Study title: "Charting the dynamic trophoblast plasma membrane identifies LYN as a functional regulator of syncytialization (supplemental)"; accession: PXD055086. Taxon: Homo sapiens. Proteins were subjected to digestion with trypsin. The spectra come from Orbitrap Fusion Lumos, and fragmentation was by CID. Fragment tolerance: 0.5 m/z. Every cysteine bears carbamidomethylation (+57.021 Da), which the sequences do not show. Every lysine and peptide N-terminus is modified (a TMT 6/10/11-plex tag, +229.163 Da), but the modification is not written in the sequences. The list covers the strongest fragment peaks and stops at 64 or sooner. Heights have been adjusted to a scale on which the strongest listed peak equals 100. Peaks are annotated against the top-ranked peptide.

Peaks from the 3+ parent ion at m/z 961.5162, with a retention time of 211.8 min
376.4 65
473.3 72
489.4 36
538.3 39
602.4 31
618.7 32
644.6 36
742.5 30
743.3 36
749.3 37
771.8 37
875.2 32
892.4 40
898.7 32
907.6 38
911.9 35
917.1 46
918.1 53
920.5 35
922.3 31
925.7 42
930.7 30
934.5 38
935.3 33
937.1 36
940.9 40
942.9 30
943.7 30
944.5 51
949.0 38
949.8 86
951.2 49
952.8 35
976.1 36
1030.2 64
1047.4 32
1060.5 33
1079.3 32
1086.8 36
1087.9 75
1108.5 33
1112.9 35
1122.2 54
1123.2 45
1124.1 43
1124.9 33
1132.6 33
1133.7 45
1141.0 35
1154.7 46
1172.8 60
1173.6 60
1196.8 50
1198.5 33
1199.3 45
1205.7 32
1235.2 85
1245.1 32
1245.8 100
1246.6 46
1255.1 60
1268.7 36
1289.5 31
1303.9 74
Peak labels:
538.3 → y4+
911.9 → y16++
489.4 → a3+
Interpretation: GTETCGLIQVTLLDTVELATYTVR
Estimated confidence: 60%
Measured neutral mass: 2881.527 Da